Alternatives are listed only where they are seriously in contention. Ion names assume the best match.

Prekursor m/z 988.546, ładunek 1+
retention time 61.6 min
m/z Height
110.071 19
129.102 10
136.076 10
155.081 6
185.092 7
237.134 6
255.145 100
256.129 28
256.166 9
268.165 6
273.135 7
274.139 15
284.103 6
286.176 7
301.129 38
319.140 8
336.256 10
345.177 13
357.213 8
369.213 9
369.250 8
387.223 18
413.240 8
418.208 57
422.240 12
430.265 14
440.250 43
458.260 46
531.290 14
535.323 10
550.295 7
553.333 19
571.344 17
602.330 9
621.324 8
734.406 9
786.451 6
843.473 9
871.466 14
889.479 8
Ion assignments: y2+ at 255.145, y3+ at 418.208, y4+ at 531.290, y5+ at 602.330, y7+ at 786.451, b3+ at 274.139, b4+ at 387.223, b5+ at 458.260, b6+ at 571.344, b7+ at 734.406, b8+ at 871.466, y2-H2O+ at 237.134, b4-H2O+ at 369.213, b5-H2O+ at 440.250, b6-H2O+ at 553.333, a5+ at 430.265, a8+ at 843.473, internal ALA at 256.166, internal TAL-H2O at 268.165, internal YH-CO at 273.135, internal TAL at 286.176, internal YH at 301.129, internal TALA at 357.213, internal ALAI at 369.250, imm(H) at 110.071, imm(Y) at 136.076
Hits: {"TTALAIYHV": "99%"}
Mods: none | Molecular formula: C46H73N11O13 | Monoisotopic mass: 987.5389 Da | Explained intensity: 79% | Bond coverage: 7 of 8 | Protein match: Lysosomal-associated transmembrane protein 5 (LAPTM5, Q13571) | Location: 21-29 | Taxon: Homo sapiens | Precursor neutral mass: 987.539 Da | Residues whose order the peaks leave open: none

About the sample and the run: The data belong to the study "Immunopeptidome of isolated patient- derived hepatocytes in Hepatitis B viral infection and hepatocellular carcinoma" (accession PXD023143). organism=Homo sapiens. The sample: extract: HLA-I bound peptides (immunoprecipitation). Take into account that no protease digestion was applied to these peptides. Instrument: Orbitrap Fusion Lumos (fragmentation by HCD).